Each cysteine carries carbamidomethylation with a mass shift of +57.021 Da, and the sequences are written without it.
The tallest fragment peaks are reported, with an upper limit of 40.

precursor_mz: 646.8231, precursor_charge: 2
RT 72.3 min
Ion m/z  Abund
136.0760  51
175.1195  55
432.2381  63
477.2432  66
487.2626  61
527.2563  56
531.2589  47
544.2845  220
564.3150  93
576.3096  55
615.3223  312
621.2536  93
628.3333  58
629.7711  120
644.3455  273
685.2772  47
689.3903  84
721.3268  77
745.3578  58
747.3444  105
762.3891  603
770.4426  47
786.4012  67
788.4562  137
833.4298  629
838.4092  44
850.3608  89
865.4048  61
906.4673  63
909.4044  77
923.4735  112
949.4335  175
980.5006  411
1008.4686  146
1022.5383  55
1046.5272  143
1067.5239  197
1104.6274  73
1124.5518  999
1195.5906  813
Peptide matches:
* PAGSFAFAGPAGSR, 99%
Formula: C58H85N17O17
Mass error: +0.6 ppm
Explained intensity: 64%
Cleavages seen: 10 of 13
Organism: Toxoplasma gondii
Measured neutral mass: 1291.632 Da
Order not fixed by the main ion series: P10-S13
What each peak is:
y1	175.1195
y5	487.2626
y6-NH3	527.2563
b6	531.2589
y6	544.2845
y7	615.3223
y8-NH3	745.3578
y8	762.3891
y9	833.4298
y10	980.5006
y11	1067.5239
y12	1124.5518
y13	1195.5906

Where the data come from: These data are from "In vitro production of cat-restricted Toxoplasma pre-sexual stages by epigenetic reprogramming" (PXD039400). Organisms in this study: Homo sapiens and Toxoplasma gondii RH. The sample: strain: RH AP2XII-1 mAID / AP2XI-2 mAID; material: infected human foreskin fibroblast cells; genotype: AP2XII-1 and AP2XI-2 conditional double knockdown (auxin-inducible degron); treatment: indole-3-acetic acid (AP2 depletion); time: 48 h; medium: DMEM with 10% fetal bovine serum. Protease used: trypsin. MS/MS acquired on Q Exactive HF.